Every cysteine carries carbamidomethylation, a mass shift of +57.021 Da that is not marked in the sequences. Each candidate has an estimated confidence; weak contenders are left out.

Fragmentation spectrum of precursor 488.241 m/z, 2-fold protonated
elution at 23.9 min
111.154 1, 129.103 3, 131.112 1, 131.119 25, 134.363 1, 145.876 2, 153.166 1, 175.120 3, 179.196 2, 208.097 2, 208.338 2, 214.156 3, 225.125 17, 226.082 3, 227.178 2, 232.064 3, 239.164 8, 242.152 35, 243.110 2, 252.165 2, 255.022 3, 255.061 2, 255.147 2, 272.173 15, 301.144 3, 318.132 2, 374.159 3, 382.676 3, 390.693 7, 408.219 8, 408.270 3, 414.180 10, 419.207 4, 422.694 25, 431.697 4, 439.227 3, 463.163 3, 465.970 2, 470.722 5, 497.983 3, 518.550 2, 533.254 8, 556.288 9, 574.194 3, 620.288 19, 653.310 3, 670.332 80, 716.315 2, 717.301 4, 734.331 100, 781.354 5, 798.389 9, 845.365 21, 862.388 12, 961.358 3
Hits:
#1 IQNSNM(+15.99)PR, confident
Elemental formula: C38H66N14O14S
Calculated mass: 974.4604 Da
Share of listed intensity explained: 75%
Bonds covered: 7 of 7
Protein match: Guanylate-binding protein 4 (GBP4, Q96PP9)
Location: 229-236
Measured neutral mass: 974.467 Da
Order not shown by the fragments: none
Explained peaks: y1 = 175.120 | a2 = 214.156 | b2-NH3 = 225.125 | b2 = 242.152 | int. QN = 243.110 | y2-NH3 = 255.147 | y2 = 272.173 | y3 = 419.207 | y7-H2O(2+) = 422.694 | y7(2+) = 431.697 | int. NSNM(+15.99) = 463.163 | y4 = 533.254 | y5-CH4SO = 556.288 | y5 = 620.288 | y6-CH4SO = 670.332 | y6-H2O = 716.315 | y6-NH3 = 717.301 | y6 = 734.331 | y7-CH4SO = 798.389 | y7-NH3 = 845.365 | y7 = 862.388

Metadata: Species of origin: Homo sapiens. Digestion protease: trypsin. Fragmentation mode: HCD.